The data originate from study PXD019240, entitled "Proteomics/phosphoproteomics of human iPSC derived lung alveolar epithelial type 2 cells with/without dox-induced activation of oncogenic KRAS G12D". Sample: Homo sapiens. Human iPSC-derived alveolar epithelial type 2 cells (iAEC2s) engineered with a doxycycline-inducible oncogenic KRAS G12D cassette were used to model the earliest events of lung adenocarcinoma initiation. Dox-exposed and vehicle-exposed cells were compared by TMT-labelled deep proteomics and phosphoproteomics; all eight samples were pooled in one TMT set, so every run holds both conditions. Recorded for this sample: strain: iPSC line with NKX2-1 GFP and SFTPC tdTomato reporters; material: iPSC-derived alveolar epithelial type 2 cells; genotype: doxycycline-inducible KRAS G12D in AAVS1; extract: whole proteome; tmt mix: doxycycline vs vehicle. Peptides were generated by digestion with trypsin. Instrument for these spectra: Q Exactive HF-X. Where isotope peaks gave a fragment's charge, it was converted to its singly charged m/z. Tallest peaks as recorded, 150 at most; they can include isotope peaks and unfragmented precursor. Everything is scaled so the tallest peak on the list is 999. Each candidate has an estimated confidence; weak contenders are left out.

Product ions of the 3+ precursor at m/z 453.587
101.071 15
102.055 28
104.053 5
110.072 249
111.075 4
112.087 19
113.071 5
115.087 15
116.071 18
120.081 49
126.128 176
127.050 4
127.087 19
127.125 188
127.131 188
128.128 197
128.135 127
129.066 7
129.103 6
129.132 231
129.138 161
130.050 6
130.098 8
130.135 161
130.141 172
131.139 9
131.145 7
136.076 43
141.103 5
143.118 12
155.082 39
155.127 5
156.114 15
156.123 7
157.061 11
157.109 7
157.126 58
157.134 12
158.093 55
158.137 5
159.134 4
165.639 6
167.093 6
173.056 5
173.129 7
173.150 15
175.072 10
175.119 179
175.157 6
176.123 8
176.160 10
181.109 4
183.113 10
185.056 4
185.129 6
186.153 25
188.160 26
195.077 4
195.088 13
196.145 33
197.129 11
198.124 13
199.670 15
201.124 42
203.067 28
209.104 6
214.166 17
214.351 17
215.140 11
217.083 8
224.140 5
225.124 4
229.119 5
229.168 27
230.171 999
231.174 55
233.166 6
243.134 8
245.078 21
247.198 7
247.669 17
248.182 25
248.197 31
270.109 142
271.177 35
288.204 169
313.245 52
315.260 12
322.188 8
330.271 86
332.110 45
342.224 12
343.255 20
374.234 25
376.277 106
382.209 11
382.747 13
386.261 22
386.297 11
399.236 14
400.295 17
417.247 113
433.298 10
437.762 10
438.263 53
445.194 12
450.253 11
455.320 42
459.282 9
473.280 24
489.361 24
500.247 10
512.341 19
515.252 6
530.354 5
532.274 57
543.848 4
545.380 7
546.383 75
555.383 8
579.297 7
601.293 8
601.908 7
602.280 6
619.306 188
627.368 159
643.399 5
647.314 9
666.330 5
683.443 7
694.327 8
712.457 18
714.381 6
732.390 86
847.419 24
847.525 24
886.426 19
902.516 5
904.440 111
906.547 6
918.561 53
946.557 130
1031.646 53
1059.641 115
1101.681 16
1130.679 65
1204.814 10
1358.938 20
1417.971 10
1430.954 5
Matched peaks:
imm. E: 102.055
imm. R-NH3: 112.087
tag reporter: 126.128
tag reporter: 127.125
tag reporter: 127.131
tag reporter: 128.128
tag reporter: 128.135
tag reporter: 129.132
tag reporter: 129.138
tag reporter: 130.135
tag reporter: 130.141
tag reporter: 131.139
tag reporter: 131.145
y1-H2O: 157.109
y1-NH3: 158.093
y1: 175.119
y1 isotope: 176.123
cleaved tag: 230.171
cleaved tag isotope: 231.174
b3-H2O++: 247.669
int(PGD): 270.109
y2-NH3: 271.177
y2: 288.204
a1: 330.271
int(SDE): 332.110
y3-H2O: 399.236
y3: 417.247
int(LSDE): 445.194
b2: 455.320
b3: 512.341
y4-NH3: 515.252
y4: 532.274
y5-H2O: 601.293
y5-NH3: 602.280
y5: 619.306
b4: 627.368
y6-H2O: 714.381
y6: 732.390
y7: 847.419
y8-H2O: 886.426
y8: 904.440
Putative peptide: K[+229.1629]PGDLSDELR (0.98)
Mods: a TMT 6/10/11-plex tag on K1
Formula: C55[13C]4H100N15[15N]O20
Theoretical neutral mass: 1357.7404 Da
Cleavages seen: 8 of 9
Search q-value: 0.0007
From protein: Splicing factor 3B subunit 2 (SF3B2, Q13435)
Precursor neutral mass: 1357.739 Da